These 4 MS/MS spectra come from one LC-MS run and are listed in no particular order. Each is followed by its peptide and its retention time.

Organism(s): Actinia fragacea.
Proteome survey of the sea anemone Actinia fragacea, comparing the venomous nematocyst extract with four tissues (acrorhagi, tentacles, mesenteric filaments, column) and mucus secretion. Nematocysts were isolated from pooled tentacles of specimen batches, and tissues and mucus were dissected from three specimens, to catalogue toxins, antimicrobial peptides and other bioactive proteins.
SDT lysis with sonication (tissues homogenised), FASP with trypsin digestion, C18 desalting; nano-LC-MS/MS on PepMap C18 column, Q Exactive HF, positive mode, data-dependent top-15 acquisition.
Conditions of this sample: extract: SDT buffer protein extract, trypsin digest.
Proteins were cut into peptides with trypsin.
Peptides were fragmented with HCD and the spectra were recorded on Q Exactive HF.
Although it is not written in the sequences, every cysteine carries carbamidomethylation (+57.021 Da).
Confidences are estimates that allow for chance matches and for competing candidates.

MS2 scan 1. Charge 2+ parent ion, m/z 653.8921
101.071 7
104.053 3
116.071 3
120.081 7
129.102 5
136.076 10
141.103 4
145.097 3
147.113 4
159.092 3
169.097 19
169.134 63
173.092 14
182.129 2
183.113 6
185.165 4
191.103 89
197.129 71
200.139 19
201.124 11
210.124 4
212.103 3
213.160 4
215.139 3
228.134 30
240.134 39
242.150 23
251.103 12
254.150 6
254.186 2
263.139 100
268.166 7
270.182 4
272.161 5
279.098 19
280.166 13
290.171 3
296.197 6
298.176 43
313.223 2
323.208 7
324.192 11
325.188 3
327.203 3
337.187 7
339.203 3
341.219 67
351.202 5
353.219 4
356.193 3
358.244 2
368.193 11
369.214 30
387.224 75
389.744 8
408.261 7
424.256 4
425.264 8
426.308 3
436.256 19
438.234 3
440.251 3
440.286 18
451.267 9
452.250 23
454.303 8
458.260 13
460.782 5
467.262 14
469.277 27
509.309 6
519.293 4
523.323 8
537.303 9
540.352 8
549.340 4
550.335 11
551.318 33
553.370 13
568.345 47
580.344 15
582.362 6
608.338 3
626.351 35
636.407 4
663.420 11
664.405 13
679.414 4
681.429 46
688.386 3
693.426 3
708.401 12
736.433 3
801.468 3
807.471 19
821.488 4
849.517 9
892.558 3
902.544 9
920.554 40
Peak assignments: y2 +TA at 191.10; y3 +V at 290.17; y4 +P at 387.22; y5 +A at 458.26; y7 +PA at 626.35; b2 +QV at 228.13; b3 +L at 341.22; b4 +Q at 469.28; b5 +V at 568.35; b6 +I at 681.43; b8 +PA at 849.52; b9 +A at 920.55; y2-18 at 173.09; y3-18 at 272.16; y4-18 at 369.21; y5-18 at 440.25; y7-18 at 608.34; b2-18 at 210.12; b3-18 at 323.21; b3-17 at 324.19; b4-18 at 451.27; b4-17 at 452.25; b5-18 at 550.34; b5-17 at 551.32; b6-18 at 663.42; b6-17 at 664.41; b9-18 at 902.54; a1 at 101.07; a2 at 200.14; a3 at 313.22; a5 at 540.35; a9 at 892.56; int PA-28 at 141.10; int PA at 169.10; int PV-28 at 169.13; int VT-18 at 183.11; int VL-28 at 185.17; int PV at 197.13; int VT at 201.12; int VL at 213.16; int PAA at 240.13; int LQ at 242.15; int APV at 268.17; int PVT-18 at 280.17; int PVT at 298.18; int PAAP at 337.19; int AAPV at 339.20; int IPAA at 353.22; int PAAPV at 436.26; int VLQV at 440.29; int LQVI at 454.30; int PAAPVT at 537.30
Proposed peptides:
* QVLQVIPAAPVTA, probability 99%
tR = 67.0 min

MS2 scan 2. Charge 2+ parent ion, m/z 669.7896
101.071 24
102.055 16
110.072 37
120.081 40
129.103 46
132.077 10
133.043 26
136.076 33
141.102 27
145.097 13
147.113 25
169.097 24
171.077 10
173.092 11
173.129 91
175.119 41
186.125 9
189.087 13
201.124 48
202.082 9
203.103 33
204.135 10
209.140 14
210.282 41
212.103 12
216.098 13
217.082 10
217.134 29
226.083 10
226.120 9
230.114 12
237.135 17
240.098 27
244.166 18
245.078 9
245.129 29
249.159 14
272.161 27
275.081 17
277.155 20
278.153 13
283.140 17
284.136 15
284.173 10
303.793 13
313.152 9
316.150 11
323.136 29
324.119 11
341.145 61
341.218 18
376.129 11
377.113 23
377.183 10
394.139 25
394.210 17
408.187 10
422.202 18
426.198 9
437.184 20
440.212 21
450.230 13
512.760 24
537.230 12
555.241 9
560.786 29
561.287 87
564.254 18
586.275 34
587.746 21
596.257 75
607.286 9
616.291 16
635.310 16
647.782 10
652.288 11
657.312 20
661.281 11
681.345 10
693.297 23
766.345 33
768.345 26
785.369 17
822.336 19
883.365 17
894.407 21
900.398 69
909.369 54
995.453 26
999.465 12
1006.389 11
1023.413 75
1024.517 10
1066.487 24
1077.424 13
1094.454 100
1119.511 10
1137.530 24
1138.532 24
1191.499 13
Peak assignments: y1 +R at 175.12; y4 +CQT at 564.25; y5 +E at 693.30; y6 +E at 822.34; y7 +S at 909.37; y8 +N at 1023.41; y9 +A at 1094.45; y10 +P at 1191.50; y10(2+) at 596.26; b2 +FP at 245.13; y8-17 at 1006.39; y9-17 at 1077.42; y10-17(2+) at 587.75; a2 at 217.13; p-17(2+) at 661.28; int PAN at 283.14; Imm-Q at 101.07; Imm-E at 102.06; Imm-F at 120.08; Imm-C(cam) at 133.04
Proposed peptides:
* FPANSEECQTR, probability 99%
tR = 16.1 min

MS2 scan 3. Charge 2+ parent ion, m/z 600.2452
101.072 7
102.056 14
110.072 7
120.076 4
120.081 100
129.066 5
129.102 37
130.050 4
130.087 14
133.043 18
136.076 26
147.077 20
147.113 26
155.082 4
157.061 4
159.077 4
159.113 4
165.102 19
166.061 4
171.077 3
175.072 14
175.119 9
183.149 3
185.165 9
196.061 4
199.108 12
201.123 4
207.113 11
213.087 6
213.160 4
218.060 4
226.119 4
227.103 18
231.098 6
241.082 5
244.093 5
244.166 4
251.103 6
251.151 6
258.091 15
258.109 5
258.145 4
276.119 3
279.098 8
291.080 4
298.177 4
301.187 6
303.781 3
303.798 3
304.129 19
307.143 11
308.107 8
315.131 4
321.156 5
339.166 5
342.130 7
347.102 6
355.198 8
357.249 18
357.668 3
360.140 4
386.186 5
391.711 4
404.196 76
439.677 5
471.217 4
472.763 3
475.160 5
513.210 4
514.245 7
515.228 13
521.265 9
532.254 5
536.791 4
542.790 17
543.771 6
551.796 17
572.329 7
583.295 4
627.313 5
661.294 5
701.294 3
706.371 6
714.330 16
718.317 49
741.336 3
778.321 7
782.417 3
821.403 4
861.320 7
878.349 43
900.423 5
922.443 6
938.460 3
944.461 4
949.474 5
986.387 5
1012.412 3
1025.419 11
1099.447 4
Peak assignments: y1 +K at 147.11; y2 +C at 307.14; y3 +P at 404.20; y4 +Q at 532.25; y5 +E at 661.29; y6 +G at 718.32; y7 +C at 878.35; y7(2+) at 439.68; y8 +F at 1025.42; y8(2+) at 513.21; b2 +SS at 175.07; y1-18 at 129.10; y1-17 at 130.09; y3-18 at 386.19; y4-18 at 514.25; y4-17 at 515.23; y6-17 at 701.29; y7-17 at 861.32; b2-18 at 157.06; b3-18 at 304.13; a2 at 147.08; int CG at 218.06; int QP at 226.12; int PC at 258.09; int EQ at 258.11; int FC at 308.11; int GEQ at 315.13; int CGE at 347.10; int CGEQ at 475.16; Imm-Q at 101.07; Imm-E at 102.06; Imm-F at 120.08; Imm-C(cam) at 133.04
Proposed peptides:
* SSFCGEQPCK, probability 99%
tR = 15.0 min

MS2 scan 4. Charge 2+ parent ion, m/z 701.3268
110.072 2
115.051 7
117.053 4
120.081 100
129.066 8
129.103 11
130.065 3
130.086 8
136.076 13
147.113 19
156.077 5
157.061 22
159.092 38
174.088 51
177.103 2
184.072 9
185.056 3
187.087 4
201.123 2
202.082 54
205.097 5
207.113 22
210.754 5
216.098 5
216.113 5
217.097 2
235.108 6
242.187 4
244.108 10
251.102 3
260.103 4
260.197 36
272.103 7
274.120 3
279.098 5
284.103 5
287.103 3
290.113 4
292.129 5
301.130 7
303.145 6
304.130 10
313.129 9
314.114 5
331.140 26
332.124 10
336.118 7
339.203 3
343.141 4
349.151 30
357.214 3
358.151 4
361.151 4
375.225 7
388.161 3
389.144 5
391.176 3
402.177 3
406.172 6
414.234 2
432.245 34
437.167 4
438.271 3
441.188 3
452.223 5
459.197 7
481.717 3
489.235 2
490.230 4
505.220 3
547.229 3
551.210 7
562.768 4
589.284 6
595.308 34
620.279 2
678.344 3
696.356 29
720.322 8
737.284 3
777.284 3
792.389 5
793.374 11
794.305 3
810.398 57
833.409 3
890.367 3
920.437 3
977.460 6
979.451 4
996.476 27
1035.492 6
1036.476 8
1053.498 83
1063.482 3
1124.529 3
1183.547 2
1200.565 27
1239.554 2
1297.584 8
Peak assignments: y1 +K at 147.11; y2 +L at 260.20; y3 +D at 375.23; y4 +G at 432.25; y5 +Y at 595.31; y6 +T at 696.36; y7 +N at 810.40; y8 +W at 996.48; y9 +G at 1053.50; y10 +F at 1200.57; b2 +NS at 202.08; b3 +F at 349.15; b4 +G at 406.17; y1-18 at 129.10; y1-17 at 130.09; y2-18 at 242.19; y3-18 at 357.21; y4-18 at 414.23; y6-18 at 678.34; y7-18 at 792.39; y7-17 at 793.37; y8-17 at 979.45; y8-17(2+) at 490.23; y9-18 at 1035.49; y9-17 at 1036.48; y10-17 at 1183.55; b2-18 at 184.07; b2-17 at 185.06; b3-18 at 331.14; b3-17 at 332.12; b4-18 at 388.16; b4-17 at 389.14; a2 at 174.09; int FG-28 at 177.10; int FG at 205.10; int SF-28 at 207.11; int NT at 216.10; int GW-28 at 216.11; int SF-18 at 217.10; int SF at 235.11; int GW at 244.11; int SFG-18 at 274.12; int SFG at 292.13; int WN at 301.13; int YGD at 336.12; int GWN at 358.15; int FGW at 391.18; int WNT at 402.18; int TYGD at 437.17; int GWNT at 459.20; int FGWN at 505.22; Imm-F at 120.08; Imm-Y at 136.08; Imm-W at 159.09
Proposed peptides:
* NSFGWNTYGDLK, probability 99%
tR = 51.8 min